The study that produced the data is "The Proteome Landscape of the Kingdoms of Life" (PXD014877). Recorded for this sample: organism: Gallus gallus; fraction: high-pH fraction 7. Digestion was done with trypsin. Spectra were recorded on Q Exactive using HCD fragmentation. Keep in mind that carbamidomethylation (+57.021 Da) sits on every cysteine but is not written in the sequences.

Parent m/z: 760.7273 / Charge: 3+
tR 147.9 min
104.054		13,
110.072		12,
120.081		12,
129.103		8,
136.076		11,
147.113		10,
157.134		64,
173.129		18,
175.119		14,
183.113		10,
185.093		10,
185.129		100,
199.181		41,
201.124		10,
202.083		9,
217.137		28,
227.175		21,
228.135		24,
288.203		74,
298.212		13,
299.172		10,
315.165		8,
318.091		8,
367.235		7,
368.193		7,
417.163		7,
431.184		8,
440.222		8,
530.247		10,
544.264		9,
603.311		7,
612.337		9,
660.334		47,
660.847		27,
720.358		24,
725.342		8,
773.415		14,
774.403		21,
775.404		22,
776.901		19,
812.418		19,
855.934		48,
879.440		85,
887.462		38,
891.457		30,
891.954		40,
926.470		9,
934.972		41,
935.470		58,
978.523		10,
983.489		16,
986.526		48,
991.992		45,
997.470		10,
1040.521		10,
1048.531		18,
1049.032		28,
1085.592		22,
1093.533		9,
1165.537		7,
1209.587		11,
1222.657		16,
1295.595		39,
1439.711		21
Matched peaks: 110.072: Imm-H, 157.134: a2, 175.119: y1, 185.129: b2, 202.083: int NS, 228.135: int LN, 288.203: y2, 298.212: b3, 299.172: int ALN, 315.165: int LNS, 603.311: y5, 660.334: y6, 720.358: y13++, 773.415: y7, 776.901: y14++, 812.418: y15++, 855.934: y16++, 887.462: y8, 891.457: y17++, 891.954: y17++ iso1, 934.972: y18++, 935.470: y18++ iso1, 983.489: y19-NH3++, 986.526: y9, 991.992: y19++, 1040.521: b11-H2O, 1048.531: y20++, 1049.032: y20++ iso1, 1085.592: y10, 1222.657: y11, 1439.711: y13
Proposed peptides:
  LALNSASAIGCHVVNIGAEDLR [very strong]
Mods: only the fixed ones | Formula: C96H162N30O32S | Share of listed intensity explained: 64% | Bonds covered: 17 of 21 | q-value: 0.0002